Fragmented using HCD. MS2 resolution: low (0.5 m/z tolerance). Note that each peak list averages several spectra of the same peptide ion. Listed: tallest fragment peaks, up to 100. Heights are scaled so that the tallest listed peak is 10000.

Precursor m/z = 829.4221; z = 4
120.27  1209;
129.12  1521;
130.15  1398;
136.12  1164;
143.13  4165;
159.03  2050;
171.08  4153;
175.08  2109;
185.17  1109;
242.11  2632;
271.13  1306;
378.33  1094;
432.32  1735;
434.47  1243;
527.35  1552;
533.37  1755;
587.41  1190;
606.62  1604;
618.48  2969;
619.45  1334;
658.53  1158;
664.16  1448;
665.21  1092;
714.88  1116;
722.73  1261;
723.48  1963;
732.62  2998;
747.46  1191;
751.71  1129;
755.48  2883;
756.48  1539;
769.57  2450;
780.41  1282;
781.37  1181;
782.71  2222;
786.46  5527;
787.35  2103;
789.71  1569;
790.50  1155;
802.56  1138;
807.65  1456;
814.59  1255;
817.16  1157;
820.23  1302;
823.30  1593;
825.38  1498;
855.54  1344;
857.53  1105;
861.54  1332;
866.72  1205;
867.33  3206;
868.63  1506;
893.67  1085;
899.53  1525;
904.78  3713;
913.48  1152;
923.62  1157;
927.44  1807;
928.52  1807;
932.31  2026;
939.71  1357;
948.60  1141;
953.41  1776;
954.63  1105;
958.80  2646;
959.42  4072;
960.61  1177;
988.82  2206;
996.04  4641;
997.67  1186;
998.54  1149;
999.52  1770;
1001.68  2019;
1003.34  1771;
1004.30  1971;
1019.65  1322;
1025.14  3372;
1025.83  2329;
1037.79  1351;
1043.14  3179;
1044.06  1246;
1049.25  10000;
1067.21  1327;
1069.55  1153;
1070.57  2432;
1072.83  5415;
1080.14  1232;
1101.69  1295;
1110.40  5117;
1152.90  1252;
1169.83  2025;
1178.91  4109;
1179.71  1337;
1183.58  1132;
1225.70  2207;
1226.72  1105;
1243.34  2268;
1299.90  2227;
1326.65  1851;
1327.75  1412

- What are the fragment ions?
  y29+++ 1049.25
y22+++ 786.46
y30+++ 1072.83
y21++ 1110.40
a2 143.13
b2 171.08
y22++ 1178.91
b9 959.42
y25+++ 904.78
y28+++ 1025.14
y13++ 732.62
y5 618.48
y6 755.48
b3 242.11
y23++ 1243.34
y24++ 1299.90
y11 1225.70
y18++ 988.82
y1 175.08
immonium W 159.03
y17++ 932.31
y12 1326.65
y4 432.32
y6 isotope 756.48
y7 868.63
y12 isotope 1327.75
y8 939.71
y5 isotope 619.45
b9 isotope 960.61
immonium Y 136.12
y11 isotope 1226.72

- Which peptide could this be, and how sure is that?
  * VAAAQYILEHGADINAVDHTGQTALHWSAVR (99%)

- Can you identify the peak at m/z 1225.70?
  The peak at m/z 1225.70 is the ion y11, which here means the last 11 residues (GQTALHWSAVR), charge 1+.